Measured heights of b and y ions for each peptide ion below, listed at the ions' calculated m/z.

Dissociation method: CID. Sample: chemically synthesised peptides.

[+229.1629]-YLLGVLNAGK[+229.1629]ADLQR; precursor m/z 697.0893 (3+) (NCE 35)
303.178 / 2 <y2>
393.234 / 14 <b1>
416.262 / 69 <y3>
480.295 / 1 <y6++>
506.318 / 17 <b2>
508.806 / 5 <y7++>
531.289 / 3 <y4>
544.325 / 9 <y8++>
601.346 / 10 <y9++>
602.326 / 5 <y5>
619.402 / 15 <b3>
657.888 / 7 <y10++>
676.423 / 17 <b4>
707.422 / 3 <y11++>
735.933 / 18 <y12++>
744.471 / 13 <b10++>
775.492 / 21 <b5>
779.990 / 9 <b11++>
792.475 / 24 <y13++>
837.503 / 100 <b12++>
849.017 / 32 <y14++>
888.576 / 9 <b6>
894.045 / 12 <b13++>
958.074 / 20 <b14++>
959.584 / 7 <y6>
1002.619 / 5 <b7>
1016.605 / 5 <y7>
1073.656 / 3 <b8>
1087.642 / 3 <y8>
1201.685 / 3 <y9>
1314.769 / 3 <y10>

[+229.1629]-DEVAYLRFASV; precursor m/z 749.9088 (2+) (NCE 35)
276.155 / 2 <y3>
345.197 / 60 <b1>
346.708 / 3 <y6++>
423.224 / 3 <y4>
428.240 / 2 <y7++>
463.758 / 3 <y8++>
474.240 / 72 <b2>
513.293 / 3 <y9++>
538.801 / 72 <b7++>
573.308 / 43 <b3>
577.814 / 4 <y10++>
579.325 / 20 <y5>
612.335 / 18 <b8++>
644.345 / 100 <b4>
647.853 / 43 <b9++>
691.369 / 84 <b10++>
692.409 / 30 <y6>
807.409 / 73 <b5>
855.472 / 38 <y7>
920.493 / 28 <b6>
926.509 / 63 <y8>
1025.578 / 63 <y9>
1076.594 / 4 <b7>
1154.620 / 55 <y10>
1223.662 / 1 <b8>
1294.699 / 2 <b9>

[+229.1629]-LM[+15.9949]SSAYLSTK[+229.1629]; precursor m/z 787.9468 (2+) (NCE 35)
343.254 / 43 <b1>
376.276 / 100 <y1>
477.323 / 52 <y2>
490.290 / 20 <b2>
499.790 / 3 <y7++>
543.306 / 3 <y8++>
564.355 / 89 <y3>
577.322 / 44 <b3>
616.823 / 5 <y9++>
664.354 / 21 <b4>
677.440 / 59 <y4>
735.391 / 44 <b5>
840.503 / 59 <y5>
898.454 / 34 <b6>
911.540 / 32 <y6>
998.572 / 51 <y7>
1011.538 / 47 <b7>
1085.604 / 56 <y8>
1098.570 / 32 <b8>
1199.618 / 25 <b9>
1232.639 / 35 <y9>

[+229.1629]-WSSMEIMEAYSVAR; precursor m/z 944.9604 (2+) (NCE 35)
416.250 / 30 <b1>
503.282 / 30 <b2>
590.314 / 30 <b3>
595.320 / 10 <y5>
666.357 / 70 <y6>
693.823 / 20 <y12++>
721.354 / 20 <b4>
795.400 / 20 <y7>
850.397 / 90 <b5>
926.440 / 80 <y8>
963.481 / 70 <b6>
1039.524 / 60 <y9>
1094.521 / 40 <b7>
1168.567 / 40 <y10>
1223.564 / 60 <b8>
1294.601 / 30 <b9>
1299.607 / 30 <y11>
1386.639 / 40 <y12>
1457.664 / 20 <b10>
1473.671 / 100 <y13>
1714.802 / 30 <b13>

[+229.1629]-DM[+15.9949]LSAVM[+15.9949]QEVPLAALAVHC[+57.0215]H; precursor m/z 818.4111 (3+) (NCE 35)
276.621 / 1 <y4++>
316.107 / 1 <y2>
345.197 / 8 <b1>
439.719 / 2 <y8++>
453.166 / 7 <y3>
492.233 / 2 <b2>
496.261 / 2 <y9++>
544.787 / 33 <y10++>
552.235 / 8 <y4>
594.321 / 8 <y11++>
605.317 / 9 <b3>
623.272 / 18 <y5>
658.843 / 2 <y12++>
692.349 / 5 <b4>
722.872 / 3 <y13++>
736.356 / 16 <y6>
763.386 / 21 <b5>
796.390 / 27 <y14++>
807.393 / 24 <y7>
845.924 / 3 <y15++>
862.454 / 44 <b6>
878.430 / 10 <y8>
881.442 / 2 <y16++>
924.958 / 3 <y17++>
981.500 / 2 <y18++>
991.514 / 5 <y9>
1009.490 / 24 <b7>
1055.018 / 2 <y19++>
1069.563 / 7 <b18++>
1088.567 / 100 <y10>
1137.548 / 1 <b8>
1149.578 / 8 <b19++>
1187.635 / 7 <y11>
1266.591 / 8 <b9>
1316.678 / 3 <y12>
1365.659 / 27 <b10>

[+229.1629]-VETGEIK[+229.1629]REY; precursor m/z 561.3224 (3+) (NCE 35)
182.081 / 4 <y1>
329.239 / 11 <b1>
412.745 / 2 <y4++>
458.281 / 100 <b2>
469.287 / 100 <y5++>
533.808 / 2 <y6++>
608.371 / 36 <b7++>
612.843 / 73 <y8++>
616.350 / 13 <b4>
677.364 / 40 <y9++>
686.422 / 4 <b8++>
745.393 / 56 <b5>
750.943 / 4 <b9++>
858.477 / 4 <b6>

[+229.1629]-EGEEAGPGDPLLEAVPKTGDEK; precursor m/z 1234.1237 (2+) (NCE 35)
359.213 / 1 <b1>
545.277 / 6 <b3>
674.319 / 10 <b4>
677.346 / 2 <y6>
745.357 / 9 <b5>
756.401 / 3 <y14++>
774.399 / 56 <y7>
802.378 / 8 <b6>
833.438 / 1 <y16++>
873.468 / 7 <y8>
897.468 / 2 <y18++>
899.431 / 2 <b7>
944.505 / 8 <y9>
956.452 / 3 <b8>
1071.479 / 100 <b9>
1073.547 / 10 <y10>
1161.071 / 23 <b21++>
1168.532 / 2 <b10>
1186.631 / 6 <y11>
1281.616 / 4 <b11>
1394.700 / 6 <b12>
1396.768 / 57 <y13>
1523.743 / 8 <b13>
1568.817 / 2 <y15>
1594.780 / 7 <b14>
1665.869 / 4 <y16>
1693.848 / 23 <b15>
1722.891 / 4 <y17>
1793.928 / 2 <y18>

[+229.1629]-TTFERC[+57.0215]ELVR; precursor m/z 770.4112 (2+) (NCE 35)
274.187 / 3 <y2>
331.218 / 5 <b1>
387.271 / 49 <y3>
416.727 / 8 <y6++>
432.266 / 11 <b2>
516.314 / 14 <y4>
554.782 / 11 <y8++>
577.279 / 16 <b7++>
579.334 / 11 <b3>
605.306 / 16 <y9++>
633.821 / 32 <b8++>
676.345 / 41 <y5>
683.355 / 100 <b9++>
708.377 / 100 <b4>
832.446 / 54 <y6>
864.478 / 14 <b5>
1024.508 / 5 <b6>
1108.557 / 3 <y8>
1153.551 / 70 <b7>
1209.604 / 5 <y9>
1266.635 / 14 <b8>
1365.703 / 86 <b9>